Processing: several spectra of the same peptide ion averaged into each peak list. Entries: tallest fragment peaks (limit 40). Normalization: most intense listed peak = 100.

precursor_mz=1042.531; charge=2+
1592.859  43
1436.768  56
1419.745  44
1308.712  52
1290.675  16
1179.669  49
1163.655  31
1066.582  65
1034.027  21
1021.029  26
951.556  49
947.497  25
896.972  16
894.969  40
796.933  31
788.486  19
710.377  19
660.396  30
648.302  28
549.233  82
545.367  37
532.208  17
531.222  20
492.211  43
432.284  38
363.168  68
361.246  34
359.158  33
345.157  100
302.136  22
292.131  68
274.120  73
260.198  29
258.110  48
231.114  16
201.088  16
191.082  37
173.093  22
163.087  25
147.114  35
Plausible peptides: {"(+43.01)-FTAEGVQEIDYKDIATLK": "very strong, 99%"}
Calculated mass: 2083.0474 Da
Matched intensity: 90%
Fragment ions:
1592.859  43 "y14"
1436.768  56 "y12"
1419.745  44 "y12-NH3"
1308.712  52 "y11"
1290.675  16 "unknown"
1179.669  49 "y10"
1163.655  31 "unknown"
1066.582  65 "y9"
1034.027  21 "precursor-NH3²⁺"
1021.029  26 "unknown"
951.556  49 "y8"
947.497  25 "y17²⁺"
896.972  16 "y16²⁺"
894.969  40 "unknown"
796.933  31 "y14²⁺"
788.486  19 "y7"
710.377  19 "y12-NH3²⁺"
660.396  30 "y6"
648.302  28 "b6"
549.233  82 "b5"
545.367  37 "y5"
532.208  17 "unknown"
531.222  20 "b5-H2O"
492.211  43 "b4"
432.284  38 "y4"
363.168  68 "b3"
361.246  34 "y3"
359.158  33 "TAEG internal"
345.157  100 "b3-H2O"
302.136  22 "TAE internal"
292.131  68 "b2"
274.120  73 "b2-H2O"
260.198  29 "y2"
258.110  48 "QE internal"
231.114  16 "unknown"
201.088  16 "AE internal"
191.082  37 "b1"
173.093  22 "TA internal"
163.087  25 "a1"
147.114  35 "y1"

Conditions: Organism of origin: Escherichia coli. How were the ions fragmented? By HCD.